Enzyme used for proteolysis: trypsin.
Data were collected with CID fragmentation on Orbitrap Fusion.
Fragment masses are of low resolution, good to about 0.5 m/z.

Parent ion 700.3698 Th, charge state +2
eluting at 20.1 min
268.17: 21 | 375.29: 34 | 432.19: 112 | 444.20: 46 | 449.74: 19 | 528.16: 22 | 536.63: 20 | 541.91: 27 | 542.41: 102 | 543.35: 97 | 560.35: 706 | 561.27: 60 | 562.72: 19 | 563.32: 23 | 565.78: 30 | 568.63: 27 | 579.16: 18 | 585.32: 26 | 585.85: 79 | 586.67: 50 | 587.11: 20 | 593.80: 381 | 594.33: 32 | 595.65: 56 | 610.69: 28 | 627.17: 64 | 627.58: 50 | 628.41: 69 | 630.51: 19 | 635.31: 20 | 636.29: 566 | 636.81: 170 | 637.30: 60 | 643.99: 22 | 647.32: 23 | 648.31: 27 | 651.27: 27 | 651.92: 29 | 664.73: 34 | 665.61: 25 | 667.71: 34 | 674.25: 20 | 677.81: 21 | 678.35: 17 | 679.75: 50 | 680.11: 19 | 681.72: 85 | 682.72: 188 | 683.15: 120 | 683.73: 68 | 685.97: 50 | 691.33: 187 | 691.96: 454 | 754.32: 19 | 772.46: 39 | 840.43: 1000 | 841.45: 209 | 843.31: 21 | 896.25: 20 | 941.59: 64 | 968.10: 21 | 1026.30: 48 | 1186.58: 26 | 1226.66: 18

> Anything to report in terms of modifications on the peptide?
The answer is no.

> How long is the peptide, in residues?
Number of residues: 12.

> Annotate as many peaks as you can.
y3 432.19
b4 444.20
y4-H2O 542.41
y4 560.35
y4 isotope 561.27
y10++ 593.80
b6 628.41
precursor-H2O++ 691.33
y6 772.46
b8 840.43
b8 isotope 841.45
y7 843.31
y10 1186.58

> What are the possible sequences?
* GRTEIAPDQREK | high, 99%

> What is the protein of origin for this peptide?
Similarity to transcription regulator (Q9FK48), residues 490 to 501; number of other genes with the same peptide: 4.

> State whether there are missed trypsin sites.
2 altogether: after R2 and R10.

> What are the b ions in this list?
b4, b6 and b8.